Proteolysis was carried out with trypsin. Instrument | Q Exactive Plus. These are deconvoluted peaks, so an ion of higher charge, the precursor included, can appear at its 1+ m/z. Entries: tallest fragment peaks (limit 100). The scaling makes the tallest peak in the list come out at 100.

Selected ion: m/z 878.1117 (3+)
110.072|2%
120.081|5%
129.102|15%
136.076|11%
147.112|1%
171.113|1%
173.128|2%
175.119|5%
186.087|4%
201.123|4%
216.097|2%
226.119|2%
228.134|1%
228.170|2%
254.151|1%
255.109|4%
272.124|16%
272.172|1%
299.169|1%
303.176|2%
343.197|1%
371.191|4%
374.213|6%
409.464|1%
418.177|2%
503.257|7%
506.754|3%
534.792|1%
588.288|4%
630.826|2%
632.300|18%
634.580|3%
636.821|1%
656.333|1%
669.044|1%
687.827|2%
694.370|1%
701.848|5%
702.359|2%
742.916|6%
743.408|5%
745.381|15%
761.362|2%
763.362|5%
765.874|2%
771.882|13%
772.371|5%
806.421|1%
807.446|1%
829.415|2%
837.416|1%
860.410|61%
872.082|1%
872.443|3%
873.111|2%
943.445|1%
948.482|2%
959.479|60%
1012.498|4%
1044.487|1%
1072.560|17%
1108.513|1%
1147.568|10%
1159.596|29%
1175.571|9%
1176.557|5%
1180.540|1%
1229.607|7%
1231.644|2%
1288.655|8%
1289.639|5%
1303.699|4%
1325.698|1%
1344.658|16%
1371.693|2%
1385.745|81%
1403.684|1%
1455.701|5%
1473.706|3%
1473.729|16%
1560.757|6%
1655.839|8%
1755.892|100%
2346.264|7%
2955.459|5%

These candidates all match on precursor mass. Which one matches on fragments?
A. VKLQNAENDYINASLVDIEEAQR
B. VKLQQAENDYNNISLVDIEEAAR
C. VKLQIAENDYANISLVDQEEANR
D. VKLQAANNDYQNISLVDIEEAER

Select A (VKLQNAENDYINASLVDIEEAQR). Matched b and y ions stand at 22 for A, 4 for B, 4 for C and 4 for D.

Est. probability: 0.98
Fragment ions:
- imm Y, 136.076
- int SL-28, 173.128
- y1, 175.119
- int NA, 186.087
- int SL, 201.123
- int IN, 228.134
- b2, 228.170
- int INA, 299.169
- y2, 303.176
- y3, 374.213
- y4, 503.257
- b9^2, 506.754
- b10^2, 588.288
- y5, 632.300
- b12^2, 701.848
- y6, 745.381
- b14-18^2, 771.882
- b14-17^2, 772.371
- b15^2, 837.416
- y7, 860.410
- precursor-17^3, 872.443
- y8, 959.479
- b9, 1012.498
- y9, 1072.560
- a10, 1147.568
- y10, 1159.596
- b10, 1175.571
- b22^2, 1229.607
- b11, 1288.655
- y12, 1344.658
- b13-18, 1455.701
- b13, 1473.729
- b14, 1560.757
- b15-18, 1655.839
- b16-17, 1755.892